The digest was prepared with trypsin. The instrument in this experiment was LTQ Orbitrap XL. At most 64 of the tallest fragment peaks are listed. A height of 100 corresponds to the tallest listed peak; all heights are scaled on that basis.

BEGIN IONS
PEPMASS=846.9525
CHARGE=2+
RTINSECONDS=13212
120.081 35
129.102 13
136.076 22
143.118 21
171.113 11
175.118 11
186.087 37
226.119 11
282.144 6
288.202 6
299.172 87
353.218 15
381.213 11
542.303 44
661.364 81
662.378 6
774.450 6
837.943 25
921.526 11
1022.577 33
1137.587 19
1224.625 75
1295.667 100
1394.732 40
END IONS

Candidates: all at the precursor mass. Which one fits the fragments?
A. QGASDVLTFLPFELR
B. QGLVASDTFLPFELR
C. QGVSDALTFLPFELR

Answer: B (QGLVASDTFLPFELR).

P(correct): 99%
Assignments:
- y11, 1295.67
- b3, 299.17
- y5, 661.36
- y10, 1224.63
- y12, 1394.73
- b2, 186.09
- F immonium, 120.08
- y8, 1022.58
- p-H2O²⁺, 837.94
- int GL-CO, 143.12
- y9, 1137.59
- y1, 175.12
- b4-NH3, 381.21
- int GL, 171.11
- y7, 921.53
- y6, 774.45
- y2, 288.20
- b3-NH3, 282.14